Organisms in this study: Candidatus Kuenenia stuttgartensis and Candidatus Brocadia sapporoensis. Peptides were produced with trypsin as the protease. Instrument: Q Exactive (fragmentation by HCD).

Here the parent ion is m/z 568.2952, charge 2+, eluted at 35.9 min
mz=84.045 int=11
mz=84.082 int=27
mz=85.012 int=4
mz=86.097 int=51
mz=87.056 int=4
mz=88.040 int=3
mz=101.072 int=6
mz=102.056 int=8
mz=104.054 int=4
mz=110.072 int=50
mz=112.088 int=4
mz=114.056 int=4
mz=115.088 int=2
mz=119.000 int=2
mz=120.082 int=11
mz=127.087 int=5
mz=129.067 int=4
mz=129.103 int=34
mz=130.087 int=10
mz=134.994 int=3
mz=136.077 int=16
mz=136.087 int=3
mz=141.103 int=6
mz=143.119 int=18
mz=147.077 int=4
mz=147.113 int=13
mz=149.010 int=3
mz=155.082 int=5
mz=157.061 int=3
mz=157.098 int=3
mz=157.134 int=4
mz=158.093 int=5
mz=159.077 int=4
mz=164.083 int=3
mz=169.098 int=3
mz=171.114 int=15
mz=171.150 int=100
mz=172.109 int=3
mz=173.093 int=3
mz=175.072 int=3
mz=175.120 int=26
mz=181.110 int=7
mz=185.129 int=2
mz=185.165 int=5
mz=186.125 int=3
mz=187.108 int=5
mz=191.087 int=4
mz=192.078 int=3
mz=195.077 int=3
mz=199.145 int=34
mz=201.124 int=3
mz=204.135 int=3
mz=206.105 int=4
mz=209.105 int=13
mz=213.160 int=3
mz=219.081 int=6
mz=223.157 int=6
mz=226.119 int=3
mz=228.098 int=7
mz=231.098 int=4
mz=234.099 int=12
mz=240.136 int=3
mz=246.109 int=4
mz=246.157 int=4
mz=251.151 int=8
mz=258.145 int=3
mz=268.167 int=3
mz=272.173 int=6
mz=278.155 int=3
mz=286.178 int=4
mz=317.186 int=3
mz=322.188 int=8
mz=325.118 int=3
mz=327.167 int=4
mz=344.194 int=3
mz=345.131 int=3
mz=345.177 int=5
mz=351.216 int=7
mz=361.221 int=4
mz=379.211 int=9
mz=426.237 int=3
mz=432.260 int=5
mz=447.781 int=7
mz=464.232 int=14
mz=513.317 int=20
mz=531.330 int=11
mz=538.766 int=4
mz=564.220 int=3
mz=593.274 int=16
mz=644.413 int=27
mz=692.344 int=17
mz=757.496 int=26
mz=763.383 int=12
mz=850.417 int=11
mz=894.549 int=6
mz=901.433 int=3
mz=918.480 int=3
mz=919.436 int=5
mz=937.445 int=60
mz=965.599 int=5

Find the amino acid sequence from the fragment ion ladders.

For precursor m/z 568.2952 and charge 2+: neutral mass 1134.576 Da.

Stepping through the y ions from the C-terminus, beginning from water plus a proton (19.018):
y1 175.120: +156.102 = R
y2 246.157: +71.037 = A
y4 464.232: +218.075 = tentatively A + M(+15.99), or M + S, order unknown
y5 593.274: +129.042 = E
y6 692.344: +99.070 = V
y7 763.383: +71.039 = A
y8 850.417: +87.034 = S
y9 937.445: +87.028 = S
The whole peptide (MH+) lies 198.14 above the last y ion, matching a mass that would fit V + V

The b ladder begins at 1.007 (a proton) and is read from the N-terminus:
b2 199.145: +198.138 = a mass that would fit V + V
b3 286.178: +87.033 = S

Together the steps give [198.138]SSAVE[218.075]AR, with each open stretch written as its mass.

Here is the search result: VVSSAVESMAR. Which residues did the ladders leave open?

- VV: calculated 198.137, observed 198.138
- SM: calculated 218.073, observed 218.075
The whole peptide comes to 1134.570 Da, against 1134.576 measured.

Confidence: 99%
Ion assignments: E-H2O immonium = 84.045; E immonium = 102.056; M immonium = 104.054; R-NH3 immonium = 112.088; y1-NH3 = 158.093; a2 = 171.150; y1 = 175.120; b2 = 199.145; internal SSA-H2O = 228.098; internal SAV-H2O = 240.136; internal SSA = 246.109; y2 = 246.157; internal SAV = 258.145; b3-H2O = 268.167; b3 = 286.178; internal VSSA = 345.177; b5-H2O = 426.237; y4 = 464.232; y5 = 593.274; y6 = 692.344; y7 = 763.383; y8 = 850.417; y9-H2O = 919.436; y9 = 937.445